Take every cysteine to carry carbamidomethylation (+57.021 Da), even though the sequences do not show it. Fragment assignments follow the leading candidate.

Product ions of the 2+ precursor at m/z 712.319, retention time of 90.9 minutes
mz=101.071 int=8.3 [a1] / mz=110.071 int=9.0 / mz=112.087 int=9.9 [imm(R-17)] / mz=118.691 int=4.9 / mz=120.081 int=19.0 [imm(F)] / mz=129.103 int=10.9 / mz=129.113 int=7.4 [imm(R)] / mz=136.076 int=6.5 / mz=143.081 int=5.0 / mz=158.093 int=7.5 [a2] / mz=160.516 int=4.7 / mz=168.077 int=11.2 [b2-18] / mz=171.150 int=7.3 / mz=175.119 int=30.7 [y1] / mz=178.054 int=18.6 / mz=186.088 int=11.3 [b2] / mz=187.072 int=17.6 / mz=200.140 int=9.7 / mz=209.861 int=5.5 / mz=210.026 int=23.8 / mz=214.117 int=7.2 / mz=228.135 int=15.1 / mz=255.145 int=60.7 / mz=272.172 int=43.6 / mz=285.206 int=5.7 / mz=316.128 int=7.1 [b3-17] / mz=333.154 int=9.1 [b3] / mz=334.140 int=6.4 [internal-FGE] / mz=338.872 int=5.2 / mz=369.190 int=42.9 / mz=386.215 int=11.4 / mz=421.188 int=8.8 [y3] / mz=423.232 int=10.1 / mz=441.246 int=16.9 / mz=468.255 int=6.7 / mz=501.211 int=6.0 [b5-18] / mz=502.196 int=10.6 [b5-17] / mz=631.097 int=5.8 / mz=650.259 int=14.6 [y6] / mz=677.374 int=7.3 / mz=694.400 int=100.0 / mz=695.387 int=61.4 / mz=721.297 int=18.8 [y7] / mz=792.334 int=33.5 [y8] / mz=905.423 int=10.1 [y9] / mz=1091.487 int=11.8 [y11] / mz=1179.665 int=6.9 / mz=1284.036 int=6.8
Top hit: QGFGELAAGGDMDR [0.99]
Modified residues: none | Taxon: Leishmania tarentolae | Neutral mass: 1422.623 Da

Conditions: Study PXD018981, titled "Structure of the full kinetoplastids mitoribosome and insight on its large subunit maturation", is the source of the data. The study's record names Leishmania tarentolae and Trypanosoma cruzi cruzi. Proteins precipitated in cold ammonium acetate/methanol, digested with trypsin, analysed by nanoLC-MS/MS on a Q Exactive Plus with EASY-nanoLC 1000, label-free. Enzymatic digestion was performed using trypsin.